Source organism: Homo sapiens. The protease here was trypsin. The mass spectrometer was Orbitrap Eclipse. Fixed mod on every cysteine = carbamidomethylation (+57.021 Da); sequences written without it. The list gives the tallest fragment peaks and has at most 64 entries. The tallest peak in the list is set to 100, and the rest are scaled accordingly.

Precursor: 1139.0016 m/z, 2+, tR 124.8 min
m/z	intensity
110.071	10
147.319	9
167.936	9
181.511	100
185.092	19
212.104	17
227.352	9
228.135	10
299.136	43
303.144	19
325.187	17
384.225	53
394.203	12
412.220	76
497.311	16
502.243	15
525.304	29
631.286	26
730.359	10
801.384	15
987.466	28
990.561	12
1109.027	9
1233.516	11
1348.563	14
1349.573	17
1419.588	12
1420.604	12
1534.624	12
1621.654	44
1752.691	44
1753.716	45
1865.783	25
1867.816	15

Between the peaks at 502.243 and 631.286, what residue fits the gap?
That is a gap of 129.043, so it matches glutamate (E) (residue mass 129.043).

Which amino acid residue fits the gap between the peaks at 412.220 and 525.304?
Taking the difference yields 113.084, in agreement with leucine or isoleucine (L/I), residue mass 113.084.

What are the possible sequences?
1. SPNIIMSDADMDWAVEQAHF - near certain, 99%

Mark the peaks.
110.071 H immonium | 185.092 b2 | 212.104 internal-PN | 228.135 internal-NI | 299.136 b3 | 303.144 y2 | 325.187 internal-PNI | 384.225 a4 | 394.203 b4-18 | 412.220 b4 | 497.311 a5 | 502.243 y4 | 525.304 b5 | 631.286 y5 | 730.359 y6 | 801.384 y7 | 987.466 y8 | 1233.516 y10 | 1348.563 y11 | 1349.573 y11 isotope | 1419.588 y12 | 1420.604 y12 isotope | 1534.624 y13 | 1621.654 y14 | 1752.691 y15 | 1865.783 y16

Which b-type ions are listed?
b2, b3, b4 and b5.

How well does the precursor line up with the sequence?
Taking 1139.0012 as the calculated m/z, the error equals +0.4 ppm.

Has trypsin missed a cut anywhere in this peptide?
The peptide contains none.